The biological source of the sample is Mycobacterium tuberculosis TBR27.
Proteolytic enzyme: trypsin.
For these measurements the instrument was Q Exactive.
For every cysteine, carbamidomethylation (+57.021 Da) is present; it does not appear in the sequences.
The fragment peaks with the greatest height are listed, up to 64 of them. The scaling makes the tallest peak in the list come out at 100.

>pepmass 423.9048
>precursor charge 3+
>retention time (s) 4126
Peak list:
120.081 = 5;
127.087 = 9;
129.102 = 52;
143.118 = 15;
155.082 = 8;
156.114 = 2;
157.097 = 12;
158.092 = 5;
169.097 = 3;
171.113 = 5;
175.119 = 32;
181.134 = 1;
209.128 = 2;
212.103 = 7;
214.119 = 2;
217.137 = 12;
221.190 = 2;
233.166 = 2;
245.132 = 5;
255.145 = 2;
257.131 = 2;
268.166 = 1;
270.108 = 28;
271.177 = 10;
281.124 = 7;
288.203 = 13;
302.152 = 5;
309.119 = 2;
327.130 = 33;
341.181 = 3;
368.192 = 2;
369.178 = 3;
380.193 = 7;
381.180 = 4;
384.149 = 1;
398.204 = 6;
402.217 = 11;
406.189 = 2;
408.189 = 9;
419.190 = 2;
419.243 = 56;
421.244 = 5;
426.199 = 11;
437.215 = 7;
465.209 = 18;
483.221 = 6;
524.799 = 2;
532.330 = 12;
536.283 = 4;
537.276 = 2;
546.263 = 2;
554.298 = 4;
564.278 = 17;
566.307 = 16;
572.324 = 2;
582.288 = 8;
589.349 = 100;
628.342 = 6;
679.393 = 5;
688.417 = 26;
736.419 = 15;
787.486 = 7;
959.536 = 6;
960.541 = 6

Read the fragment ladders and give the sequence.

The uncharged mass of the precursor at m/z 423.9048 (3+) is 1268.693 Da.

y series, C-terminal residue first, counted from water plus a proton (19.018):
y1 175.119: +156.101 = R
y2 288.203: +113.084 = L/I
y3 419.243: +131.040 = M
y4 532.330: +113.087 = L/I
y5 589.349: +57.019 = G
y6 688.417: +99.068 = V
y7 787.486: +99.069 = V
y9 959.536: +172.050 = a gap, perhaps D + G
From the last y ion to the intact peptide (MH+): 310.16 = a stretch of undetermined residues

The b-ion series, read from the N-terminus, with a start of 1.007 (one proton):
b? 157.097: +156.090 = a gap, perhaps R, or G + V
b? 214.119: +57.022 = G
b? 368.192: +154.073 = a gap, perhaps G + P
b? 483.221: +115.029 = D
b? 582.288: +99.067 = V

Between the cleavages of b 214.119 and y 959.536, by the precursor mass: 97.05 = P
Between the cleavages of b 368.192 and y 959.536, by the precursor mass: 57.02 = G

Together the steps give <156.090>GPGDVVGLMLR, with each open stretch written as its mass. I and L are not distinguished.

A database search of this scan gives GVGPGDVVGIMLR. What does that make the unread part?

GV weighs 156.090, for the gap of 156.090.
Peptide mass: 1268.691 Da (calculated).

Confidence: near certain
Peak labels:
mz,ion
127.087,internal-GP-CO
129.102,a2
143.118,internal-GI-CO
155.082,internal-GP
157.097,b2
158.092,y1-NH3
171.113,internal-GI
175.119,y1
212.103,internal-GPG
214.119,b3
217.137,internal-IM-CO
245.132,internal-IM
270.108,internal-PGD
271.177,y2-NH3
288.203,y2
302.152,internal-GIM
327.130,internal-GPGD
368.192,b5
369.178,internal-PGDV
402.217,y3-NH3
419.243,y3
465.209,b6-H2O
483.221,b6
532.330,y4
554.298,a7
564.278,b7-H2O
572.324,y5-NH3
582.288,b7
589.349,y5
688.417,y6
787.486,y7
959.536,y9
960.541,y9 isotope